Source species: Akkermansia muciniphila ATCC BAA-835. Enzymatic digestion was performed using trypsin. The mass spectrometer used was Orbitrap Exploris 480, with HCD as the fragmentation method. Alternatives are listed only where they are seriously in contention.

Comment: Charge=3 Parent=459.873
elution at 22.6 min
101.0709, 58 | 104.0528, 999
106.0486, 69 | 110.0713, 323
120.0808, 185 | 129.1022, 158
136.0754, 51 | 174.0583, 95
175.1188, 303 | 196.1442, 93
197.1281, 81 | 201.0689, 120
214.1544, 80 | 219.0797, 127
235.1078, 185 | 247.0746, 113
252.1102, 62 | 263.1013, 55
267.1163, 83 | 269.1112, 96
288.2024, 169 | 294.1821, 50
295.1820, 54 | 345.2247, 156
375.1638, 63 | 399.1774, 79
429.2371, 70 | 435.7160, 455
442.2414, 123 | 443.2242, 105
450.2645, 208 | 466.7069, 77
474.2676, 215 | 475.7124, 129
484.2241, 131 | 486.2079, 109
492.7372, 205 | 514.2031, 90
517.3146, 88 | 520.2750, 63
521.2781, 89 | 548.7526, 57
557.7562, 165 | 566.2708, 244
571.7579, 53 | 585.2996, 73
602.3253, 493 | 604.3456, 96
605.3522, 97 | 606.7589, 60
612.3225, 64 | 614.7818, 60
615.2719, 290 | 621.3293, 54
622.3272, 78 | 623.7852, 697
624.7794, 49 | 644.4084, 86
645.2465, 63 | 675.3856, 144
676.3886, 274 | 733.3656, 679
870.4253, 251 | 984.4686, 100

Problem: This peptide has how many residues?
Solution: Peptide length = 11 residues.

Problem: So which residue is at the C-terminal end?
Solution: Arginine, i.e. R.

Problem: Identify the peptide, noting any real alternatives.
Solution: MDFNHMQEAVR 99%

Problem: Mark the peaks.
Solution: 175.1188 [y(1)], 345.2247 [y(3)], 474.2676 [y(4)], 602.3253 [y(5)], 733.3656 [y(6)], 870.4253 [y(7)], 435.7160 [y(7)^2+], 984.4686 [y(8)], 492.7372 [y(8)^2+], 566.2708 [y(9)^2+], 623.7852 [y(10)^2+], 247.0746 [b(2)], 645.2465 [b(5)], 585.2996 [y(5)-17], 484.2241 [y(8)-17^2+], 557.7562 [y(9)-17^2+], 614.7818 [y(10)-18^2+], 615.2719 [y(10)-17^2+], 219.0797 [a(2)], 235.1078 [internal DF-28], 252.1102 [internal NH], 263.1013 [internal DF], 399.1774 [internal FNH], 514.2031 [internal DFNH], 101.0709 [imm. Q], 104.0528 [imm. M], 110.0713 [imm. H], 120.0808 [imm. F]

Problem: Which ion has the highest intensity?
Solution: Peak m/z 104.0528 -> imm. M: the immonium ion of methionine.